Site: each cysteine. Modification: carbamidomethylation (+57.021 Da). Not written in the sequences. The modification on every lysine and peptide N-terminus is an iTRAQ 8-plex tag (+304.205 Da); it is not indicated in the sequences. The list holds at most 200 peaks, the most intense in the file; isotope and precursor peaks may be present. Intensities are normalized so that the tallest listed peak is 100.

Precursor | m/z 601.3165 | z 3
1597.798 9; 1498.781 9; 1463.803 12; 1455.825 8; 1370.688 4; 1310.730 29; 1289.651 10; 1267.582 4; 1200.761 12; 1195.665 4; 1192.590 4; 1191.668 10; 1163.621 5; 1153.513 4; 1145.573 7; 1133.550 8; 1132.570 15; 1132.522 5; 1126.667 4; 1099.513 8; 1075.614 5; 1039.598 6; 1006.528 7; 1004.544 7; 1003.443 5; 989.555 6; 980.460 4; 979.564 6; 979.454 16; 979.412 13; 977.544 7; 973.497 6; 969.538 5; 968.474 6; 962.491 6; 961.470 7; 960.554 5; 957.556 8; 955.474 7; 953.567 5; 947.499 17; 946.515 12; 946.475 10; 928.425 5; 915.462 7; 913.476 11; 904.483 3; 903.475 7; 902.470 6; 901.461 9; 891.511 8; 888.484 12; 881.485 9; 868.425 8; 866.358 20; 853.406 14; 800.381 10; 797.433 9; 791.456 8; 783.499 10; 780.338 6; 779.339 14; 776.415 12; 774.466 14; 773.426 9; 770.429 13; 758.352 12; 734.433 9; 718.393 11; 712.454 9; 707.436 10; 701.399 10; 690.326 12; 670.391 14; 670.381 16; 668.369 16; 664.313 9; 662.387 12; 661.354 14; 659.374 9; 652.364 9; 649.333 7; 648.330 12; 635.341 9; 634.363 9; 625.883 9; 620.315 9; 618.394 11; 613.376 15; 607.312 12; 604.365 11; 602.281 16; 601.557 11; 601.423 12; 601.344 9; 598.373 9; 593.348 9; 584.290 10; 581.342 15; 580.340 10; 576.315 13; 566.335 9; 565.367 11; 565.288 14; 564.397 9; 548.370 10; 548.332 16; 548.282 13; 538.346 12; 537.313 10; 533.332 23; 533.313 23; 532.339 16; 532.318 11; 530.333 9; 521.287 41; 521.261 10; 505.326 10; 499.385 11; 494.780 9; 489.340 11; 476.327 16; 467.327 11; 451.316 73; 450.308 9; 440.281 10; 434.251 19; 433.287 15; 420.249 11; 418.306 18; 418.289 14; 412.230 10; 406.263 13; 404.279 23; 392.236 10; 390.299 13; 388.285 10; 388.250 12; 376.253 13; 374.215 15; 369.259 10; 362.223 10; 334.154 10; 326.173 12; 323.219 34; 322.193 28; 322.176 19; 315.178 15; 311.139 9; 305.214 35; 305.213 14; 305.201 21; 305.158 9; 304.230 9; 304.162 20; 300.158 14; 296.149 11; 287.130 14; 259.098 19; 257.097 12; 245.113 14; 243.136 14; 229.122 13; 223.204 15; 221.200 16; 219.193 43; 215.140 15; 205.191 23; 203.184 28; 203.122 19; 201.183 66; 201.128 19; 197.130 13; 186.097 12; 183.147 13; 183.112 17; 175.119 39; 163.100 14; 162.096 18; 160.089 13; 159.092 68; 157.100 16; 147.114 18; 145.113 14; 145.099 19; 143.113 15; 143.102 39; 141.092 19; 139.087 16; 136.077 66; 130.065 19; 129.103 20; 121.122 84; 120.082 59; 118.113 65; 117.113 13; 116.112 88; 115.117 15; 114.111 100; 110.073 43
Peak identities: 110.07 imm(H); 114.11 reporter; 115.12 reporter; 116.11 reporter; 117.11 reporter; 118.11 reporter; 121.12 reporter; 159.09 imm(W); 175.12 y1+; 305.16 y2-NH3+; 305.21 intact tag; 322.18 y5-H2O++; 322.19 y2+; 404.28 b1+; 505.33 a2+; 532.32 y4+; 533.33 b2+; 652.36 b3-H2O+; 661.35 y5+; 670.38 b3+; 913.48 b5+; 946.52 y8+; 1132.57 y9+
Candidates: {"VEHWGLDEPLFR": 0.90}
Formula: C77[13C]7H124N21[15N]O22
Theoretical neutral mass: 1800.9466 Da
Precursor mass error: -10.5 ppm
Explained intensity: 24%
Backbone bonds with an ion: 9 of 11
Protein's organism: Felis catus
Observed mass: 1800.928 Da
Stretches of unproven order: L6-D7, P9-L10

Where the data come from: Species of origin: Felis catus. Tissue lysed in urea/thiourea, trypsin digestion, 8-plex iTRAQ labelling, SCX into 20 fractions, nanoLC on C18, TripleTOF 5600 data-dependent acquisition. Conditions of this sample: time: 7 days post-infection. Proteins were subjected to digestion with trypsin. Instrument used: TripleTOF 5600.